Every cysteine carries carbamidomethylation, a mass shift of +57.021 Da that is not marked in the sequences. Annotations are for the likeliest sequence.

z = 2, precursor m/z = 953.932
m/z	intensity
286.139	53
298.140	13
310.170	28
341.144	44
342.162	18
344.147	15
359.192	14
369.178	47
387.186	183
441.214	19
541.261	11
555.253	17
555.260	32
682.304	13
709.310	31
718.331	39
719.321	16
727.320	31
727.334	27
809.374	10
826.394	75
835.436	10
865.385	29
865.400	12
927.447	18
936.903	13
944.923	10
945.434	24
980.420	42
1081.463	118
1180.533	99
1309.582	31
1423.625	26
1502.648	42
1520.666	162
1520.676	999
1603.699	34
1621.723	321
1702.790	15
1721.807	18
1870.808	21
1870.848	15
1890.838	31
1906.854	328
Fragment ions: 310.17 y2; 441.21 y3; 555.26 y4; 718.33 y5; 865.39 y6; 980.42 y7; 1081.46 y8; 1180.53 y9; 1309.58 y10; 1423.63 y11; 1520.68 y12; 1621.72 y13; 286.14 b3; 387.19 b4; 727.32 b7; 826.39 b8; 927.45 b9; 1502.65 y12-H2O; 1603.70 y13-H2O; 1702.79 y14-H2O; 369.18 b4-H2O; 709.31 b7-H2O; 809.37 b8-NH3; 359.19 a4; 944.92 precursor-H2O++; 945.43 precursor-NH3++; 1906.85 precursor; 341.14 internal PNE; 541.26 internal PNEVT
Candidate sequences:
1. ADVTPNEVTDFYNMYK - high
Modified residues: none | Calculated monoisotopic mass: 1905.8455 Da | Backbone bonds with an ion: 12 of 15 | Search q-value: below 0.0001 | Measured neutral mass: 1905.849 Da

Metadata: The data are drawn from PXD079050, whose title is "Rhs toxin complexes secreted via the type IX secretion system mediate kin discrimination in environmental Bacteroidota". The sample was taken from Chryseobacterium nematophagum. The protease here was trypsin. Analysis was carried out on timsTOF HT.